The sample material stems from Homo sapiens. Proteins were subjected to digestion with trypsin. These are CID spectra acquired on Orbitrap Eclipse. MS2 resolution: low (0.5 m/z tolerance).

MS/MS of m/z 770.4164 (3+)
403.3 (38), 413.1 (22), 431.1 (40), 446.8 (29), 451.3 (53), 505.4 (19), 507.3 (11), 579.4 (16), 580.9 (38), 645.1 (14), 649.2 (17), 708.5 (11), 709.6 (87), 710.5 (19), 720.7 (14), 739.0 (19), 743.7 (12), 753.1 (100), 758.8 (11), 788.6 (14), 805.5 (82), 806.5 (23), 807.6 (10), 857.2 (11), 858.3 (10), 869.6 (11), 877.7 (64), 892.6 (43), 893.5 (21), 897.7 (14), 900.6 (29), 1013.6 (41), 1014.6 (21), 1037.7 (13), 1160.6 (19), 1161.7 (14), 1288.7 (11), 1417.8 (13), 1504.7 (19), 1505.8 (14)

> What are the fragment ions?
753.1,b10++
709.6,b9++
805.5,y4
451.3,y1
892.6,y5
1013.6,b6
403.3,y4++
580.9,b7++
446.8,y5++
900.6,b5
806.5,y4 isotope
1014.6,b6 isotope
893.5,y5 isotope
1504.7,b10
1160.6,b7
649.2,y8++
579.4,y2
788.6,y4-NH3
645.1,b8++
1505.8,b10 isotope
1161.7,b7 isotope
1417.8,b9
1288.7,b8
507.3,b6++
708.5,y3
857.2,b12-H2O++

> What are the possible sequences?
(tmtpro)-DYFGLLFQESPEQK(tmtpro) (0.99)

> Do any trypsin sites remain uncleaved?
Missed cleavages: none.

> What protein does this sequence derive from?
Band 4.1-like protein 2 (EPB41L2, O43491), residues 257 to 270.

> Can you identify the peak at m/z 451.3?
Identity of m/z 451.3: y1 - the last residue (K), charge 1+.

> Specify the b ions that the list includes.
b5, b6, b7, b8, b9 and b10.